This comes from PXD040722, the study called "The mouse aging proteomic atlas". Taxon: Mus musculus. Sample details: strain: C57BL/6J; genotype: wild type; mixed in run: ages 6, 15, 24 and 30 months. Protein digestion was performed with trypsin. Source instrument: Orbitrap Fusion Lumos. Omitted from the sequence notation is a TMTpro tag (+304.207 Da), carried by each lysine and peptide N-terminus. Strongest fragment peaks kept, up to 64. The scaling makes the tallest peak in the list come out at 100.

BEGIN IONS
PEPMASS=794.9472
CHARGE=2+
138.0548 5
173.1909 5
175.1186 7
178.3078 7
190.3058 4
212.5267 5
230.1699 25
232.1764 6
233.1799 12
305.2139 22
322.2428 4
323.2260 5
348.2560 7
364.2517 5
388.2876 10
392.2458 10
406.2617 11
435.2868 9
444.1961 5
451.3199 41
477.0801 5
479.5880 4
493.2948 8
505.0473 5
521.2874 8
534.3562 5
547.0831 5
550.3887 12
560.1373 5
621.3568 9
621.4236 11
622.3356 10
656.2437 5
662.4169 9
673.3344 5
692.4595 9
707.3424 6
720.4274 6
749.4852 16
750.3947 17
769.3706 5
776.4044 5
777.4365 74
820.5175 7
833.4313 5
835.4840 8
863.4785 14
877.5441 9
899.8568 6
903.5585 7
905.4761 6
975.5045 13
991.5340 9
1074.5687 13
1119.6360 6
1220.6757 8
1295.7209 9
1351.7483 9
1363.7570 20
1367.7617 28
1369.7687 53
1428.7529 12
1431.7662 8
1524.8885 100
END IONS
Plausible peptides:
#1 TSQEIQM[Oxidation]K 80%
#2 TSQELQM[Oxidation]K 5%
The sequence fits with Ile and with Leu.
Ion assignments (first sequence):
mz,ion
451.3199,y_1
406.2617,b_1
493.2948,b_2
621.3568,b_3
750.3947,b_4
863.4785,b_5
991.5340,b_6
534.3562,y_2-CH4SO
662.4169,y_3-CH4SO
1119.6360,y_7-CH4SO
1074.5687,b_7-CH4SO
835.4840,a_5
305.2139,whole tag